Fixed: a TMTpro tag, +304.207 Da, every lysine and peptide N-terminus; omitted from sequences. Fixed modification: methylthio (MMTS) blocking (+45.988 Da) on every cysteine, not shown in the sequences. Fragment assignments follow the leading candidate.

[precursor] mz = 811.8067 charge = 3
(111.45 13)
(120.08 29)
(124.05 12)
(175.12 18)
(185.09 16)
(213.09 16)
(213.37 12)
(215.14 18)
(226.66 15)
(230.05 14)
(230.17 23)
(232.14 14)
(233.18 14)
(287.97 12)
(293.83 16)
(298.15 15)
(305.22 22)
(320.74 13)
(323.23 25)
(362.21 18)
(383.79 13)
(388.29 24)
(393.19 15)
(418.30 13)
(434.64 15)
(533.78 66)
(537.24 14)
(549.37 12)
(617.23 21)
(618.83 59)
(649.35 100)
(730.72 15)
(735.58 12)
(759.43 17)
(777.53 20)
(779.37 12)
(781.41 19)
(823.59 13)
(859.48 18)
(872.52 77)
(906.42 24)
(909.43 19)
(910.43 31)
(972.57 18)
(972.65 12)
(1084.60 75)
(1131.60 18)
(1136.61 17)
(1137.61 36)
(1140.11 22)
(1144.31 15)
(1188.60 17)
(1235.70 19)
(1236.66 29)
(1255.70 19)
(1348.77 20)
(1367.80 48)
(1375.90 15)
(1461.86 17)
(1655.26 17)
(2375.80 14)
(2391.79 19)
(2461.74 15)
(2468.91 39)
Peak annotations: y1 175.12 | y2 232.14 | intact tag 305.22 | b3 649.35 | y4 777.53 | b5 859.48 | b6 972.57 | y8 1235.70 | y9 1348.77 | y10 1461.86
Best candidate: TENPLILIDEVDKIGR, almost certain, 99%
Elemental formula: C96[13C]14H187N23[15N]4O33 | Calculated mass: 2432.4136 Da | Explained intensity: 18% | Bond coverage: 8 of 15 | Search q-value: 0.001 | Protein: Lon protease homolog, mitochondrial (LONP1, P36776) | Location: 582-597 | Taxon: Homo sapiens | Measured neutral mass: 2432.398 Da

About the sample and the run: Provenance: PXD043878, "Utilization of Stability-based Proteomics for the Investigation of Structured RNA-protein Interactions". Sampled organism(s): Homo sapiens. The sample: strain: LNCaP; material: nuclear lysate. Protein cleavage by trypsin. MS instrument: Orbitrap Exploris 480 | fragmentation: HCD.